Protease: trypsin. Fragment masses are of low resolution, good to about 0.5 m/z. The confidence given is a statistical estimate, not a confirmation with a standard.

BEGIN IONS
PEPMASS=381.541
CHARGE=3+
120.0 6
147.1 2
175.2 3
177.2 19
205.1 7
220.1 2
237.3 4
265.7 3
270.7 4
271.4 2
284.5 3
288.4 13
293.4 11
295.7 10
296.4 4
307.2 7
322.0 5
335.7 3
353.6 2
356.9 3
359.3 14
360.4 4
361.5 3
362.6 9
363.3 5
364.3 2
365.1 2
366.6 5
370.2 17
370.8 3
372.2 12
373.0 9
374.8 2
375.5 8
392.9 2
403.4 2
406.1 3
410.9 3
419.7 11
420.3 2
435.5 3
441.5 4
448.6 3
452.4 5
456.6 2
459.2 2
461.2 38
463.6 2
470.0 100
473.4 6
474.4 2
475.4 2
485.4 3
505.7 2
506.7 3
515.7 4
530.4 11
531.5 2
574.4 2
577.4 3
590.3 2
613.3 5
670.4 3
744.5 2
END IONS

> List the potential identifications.
GFGHTLGNALR 85%; GFGHTLGNAIR 15%
Mass alone cannot separate the I and L versions.

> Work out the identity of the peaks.
175.2 = y1; 288.4 = y2; 359.3 = y3; 473.4 = y4; 530.4 = y5; 265.7 = y5^2+; 744.5 = y7; 441.5 = y8^2+; 470.0 = y9^2+; 362.6 = y10^3+; 205.1 = b2; 613.3 = b6; 670.4 = b7; 392.9 = b8^2+; 177.2 = a2; 360.4 = y3 isotope; 474.4 = y4 isotope; 531.5 = y5 isotope

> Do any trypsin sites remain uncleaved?
Zero.

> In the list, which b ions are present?
b2, b6, b7 and b8.

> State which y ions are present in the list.
y1, y2, y3, y4, y5, y7, y8, y9 and y10.